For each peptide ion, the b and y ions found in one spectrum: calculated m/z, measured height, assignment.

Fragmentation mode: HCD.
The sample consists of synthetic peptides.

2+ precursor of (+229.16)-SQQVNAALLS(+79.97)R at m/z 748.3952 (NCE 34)
175.119/669 y1
317.202/569 b1
445.261/370 b2
573.319/649 b3
672.388/420 b4
786.431/549 b5
857.468/500 b6
928.505/999 b7
1041.589/350 b8

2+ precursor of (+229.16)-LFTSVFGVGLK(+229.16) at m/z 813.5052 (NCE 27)
343.254/739 b1
376.276/659 y1
489.360/210 y2
490.323/420 b2
546.381/999 y3
591.370/340 b3
645.450/130 y4
678.402/330 b4
702.471/659 y5
777.471/719 b5
849.540/779 y6
924.539/509 b6
948.608/190 y7
981.561/160 b7
1035.640/320 y8
1080.629/450 b8
1136.688/330 y9
1137.651/270 b9
1250.735/200 b10
1283.756/470 y10

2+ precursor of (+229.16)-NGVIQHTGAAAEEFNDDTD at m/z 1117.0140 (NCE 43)
134.045/10 y1
235.092/40 y2
344.213/170 b1
401.235/410 b2
500.303/999 b3
554.309/400 b9^2
589.828/210 b10^2
613.387/689 b4
625.346/50 b11^2
689.867/50 b12^2
741.446/929 b5
878.505/110 b6
979.552/20 b7
1036.574/60 b8
1178.648/20 b10

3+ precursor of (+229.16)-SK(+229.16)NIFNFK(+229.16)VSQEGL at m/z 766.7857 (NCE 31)
132.102/138 y1
189.123/138 y2
318.166/172 y3
337.734/103 b2^2
394.755/276 b3^2
446.225/103 y4
451.297/930 b4^2
524.831/758 b5^2
533.257/172 y5
581.853/999 b6^2
655.387/689 b7^2
834.016/827 b8^2
883.550/586 b9^2
927.066/413 b10^2
989.583/276 y7
991.096/276 b11^2
991.577/241 y13^2
1055.617/172 b12^2
1084.128/103 b13^2
1136.651/207 y8
1250.694/344 y9
1397.763/172 y10